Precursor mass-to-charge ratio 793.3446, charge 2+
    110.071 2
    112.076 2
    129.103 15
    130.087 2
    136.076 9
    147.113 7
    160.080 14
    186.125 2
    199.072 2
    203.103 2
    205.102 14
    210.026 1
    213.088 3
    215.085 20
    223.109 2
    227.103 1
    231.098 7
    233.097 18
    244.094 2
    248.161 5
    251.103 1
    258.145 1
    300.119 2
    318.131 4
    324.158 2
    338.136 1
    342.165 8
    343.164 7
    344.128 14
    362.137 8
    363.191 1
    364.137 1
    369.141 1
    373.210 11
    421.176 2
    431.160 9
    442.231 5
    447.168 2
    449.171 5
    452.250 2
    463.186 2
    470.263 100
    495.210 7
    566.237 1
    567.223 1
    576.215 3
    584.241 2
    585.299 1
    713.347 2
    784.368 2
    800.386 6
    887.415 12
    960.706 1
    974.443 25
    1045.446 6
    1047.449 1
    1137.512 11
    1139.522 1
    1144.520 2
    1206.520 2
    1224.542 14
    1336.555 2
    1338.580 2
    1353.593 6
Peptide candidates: {"MTESYSSSQDPPEK": "99%"}
Modified residues: none
Precursor error: +8.4 ppm
Share of listed intensity explained: 80%
Backbone bonds with an ion: 10 of 13
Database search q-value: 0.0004
Species: Nematostella vectensis
Cleavage: one end was not made by the enzyme
Order taken from the database: M1-T2, Q9-D10, P12-E13
Marked peaks:
    110.071 2 n/a
    112.076 2 n/a
    129.103 15 y1-H2O
    130.087 2 y1-NH3
    136.076 9 imm. Y
    147.113 7 y1
    160.080 14 n/a
    186.125 2 n/a
    199.072 2 n/a
    203.103 2 int. TE-CO
    205.102 14 a2
    210.026 1 n/a
    213.088 3 int. DP
    215.085 20 b2-H2O
    223.109 2 int. SY-CO
    227.103 1 int. PE
    231.098 7 int. TE
    233.097 18 b2
    244.094 2 int. QD
    248.161 5 n/a
    251.103 1 int. SY
    258.145 1 y2-H2O
    300.119 2 int. TES-H2O
    318.131 4 int. TES
    324.158 2 int. PPE
    338.136 1 int. SYS
    342.165 8 n/a
    343.164 7 n/a
    344.128 14 b3-H2O
    362.137 8 b3
    363.191 1 n/a
    364.137 1 n/a
    369.141 1 n/a
    373.210 11 y3
    421.176 2 a4
    431.160 9 b4-H2O
    442.231 5 n/a
    447.168 2 n/a
    449.171 5 b4
    452.250 2 y4-H2O
    463.186 2 n/a
    470.263 100 y4
    495.210 7 n/a
    566.237 1 n/a
    567.223 1 n/a
    576.215 3 n/a
    584.241 2 n/a
    585.299 1 n/a
    713.347 2 y6
    784.368 2 n/a
    800.386 6 y7
    887.415 12 y8
    960.706 1 n/a
    974.443 25 y9
    1045.446 6 n/a
    1047.449 1 n/a
    1137.512 11 y10
    1139.522 1 n/a
    1144.520 2 n/a
    1206.520 2 y11-H2O
    1224.542 14 y11
    1336.555 2 y12-NH3
    1338.580 2 n/a
    1353.593 6 y12

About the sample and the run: The sample was prepared from Nematostella vectensis. The study asks how abiotic stress affects venom (toxin) production in the sea anemone Nematostella vectensis from populations along a latitudinal cline. For proteomics, female polyps from a Massachusetts and a North Carolina population were exposed to a combined stress (heat, salinity, UV) or kept at control conditions, and their proteomes were compared by label-free quantification, with control and stress samples run in pairs and technical triplicates. Experimental condition: material: whole polyps (3 females pooled); strain: North Carolina population; treatment: control (20 °C, normal conditions). For digestion, trypsin was used. Mass spectrometer Q Exactive, fragmentation HCD.